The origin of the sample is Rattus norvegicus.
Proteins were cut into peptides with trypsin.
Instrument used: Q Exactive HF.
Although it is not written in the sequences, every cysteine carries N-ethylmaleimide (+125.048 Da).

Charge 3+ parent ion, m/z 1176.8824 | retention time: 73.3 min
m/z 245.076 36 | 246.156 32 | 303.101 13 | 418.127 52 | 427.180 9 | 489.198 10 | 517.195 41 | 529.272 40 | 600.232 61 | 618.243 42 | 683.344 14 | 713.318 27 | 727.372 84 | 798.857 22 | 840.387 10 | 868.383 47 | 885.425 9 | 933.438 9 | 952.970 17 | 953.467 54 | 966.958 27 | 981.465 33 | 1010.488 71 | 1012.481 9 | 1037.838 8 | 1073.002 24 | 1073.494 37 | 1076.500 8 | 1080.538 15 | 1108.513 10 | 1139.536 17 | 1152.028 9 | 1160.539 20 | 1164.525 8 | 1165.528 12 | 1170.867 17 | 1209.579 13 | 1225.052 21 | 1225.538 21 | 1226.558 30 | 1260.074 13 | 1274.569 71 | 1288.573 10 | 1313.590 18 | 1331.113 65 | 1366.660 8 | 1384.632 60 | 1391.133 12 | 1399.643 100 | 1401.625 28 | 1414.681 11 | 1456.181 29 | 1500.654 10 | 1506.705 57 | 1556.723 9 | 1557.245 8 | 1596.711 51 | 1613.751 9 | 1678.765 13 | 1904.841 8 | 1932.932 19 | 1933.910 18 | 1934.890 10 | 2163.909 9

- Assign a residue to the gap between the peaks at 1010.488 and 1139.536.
  A residue mass of 129.043, that of glutamate (E), matches the observed gap of 129.048.

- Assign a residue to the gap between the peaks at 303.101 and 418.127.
  They sit 115.026 apart, and that matches aspartate (D) (residue mass 115.027).

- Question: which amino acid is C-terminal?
  Arginine (R).

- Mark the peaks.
  245.076 internal ED | 246.156 y2 | 303.101 b2 | 418.127 b3 | 489.198 a4 | 517.195 b4 | 529.272 y5 | 600.232 b5-H2O | 618.243 b5 | 683.344 b11++ | 713.318 b6-H2O | 727.372 y7 | 798.857 y16++ | 840.387 a7 | 868.383 b7 | 885.425 b15++ | 953.467 y9 | 966.958 b16++ | 981.465 b8 | 1010.488 y10 | 1037.838 y29+++ | 1073.002 b18++ | 1073.494 b18++ 13C | 1080.538 b9 | 1108.513 b19++ | 1139.536 y11 | 1152.028 b20++ | 1160.539 y22++ | 1170.867 p-H2O+++ | 1209.579 b10 | 1225.052 y23++ | 1226.558 y12 | 1260.074 b22++ | 1274.569 y24++ | 1288.573 b23++ | 1313.590 y13 | 1331.113 y25++ | 1384.632 y14 | 1391.133 y26-NH3++ | 1399.643 y26++ | 1401.625 b25++ | 1456.181 y27++ | 1500.654 b27++ | 1506.705 y28++ | 1596.711 y16 | 1613.751 y30++ | 1932.932 b16 | 2163.909 y21

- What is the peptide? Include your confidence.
  [Acetyl]-MEDVTLHIVERPYSGYPDASSEGPEPTPGEAR (0.99)